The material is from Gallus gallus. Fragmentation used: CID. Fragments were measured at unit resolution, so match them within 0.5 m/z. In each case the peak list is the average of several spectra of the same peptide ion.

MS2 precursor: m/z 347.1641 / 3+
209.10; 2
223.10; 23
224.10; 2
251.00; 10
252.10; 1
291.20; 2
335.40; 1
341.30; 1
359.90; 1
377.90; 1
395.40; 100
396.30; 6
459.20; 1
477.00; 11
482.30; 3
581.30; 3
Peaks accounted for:
223.10	a2
251.00	b2
395.40	y6²⁺
459.20	b4
477.00	y7²⁺
482.30	y3
581.30	y4
Putative IDs:
  SYAHVFC(+57.02)R 0.99
Theoretical neutral mass: 1038.4705 Da
Share of listed intensity explained: 89%
Cleavages seen: 4 of 7
Order not fixed by the main ion series: A3-H4, F6-R8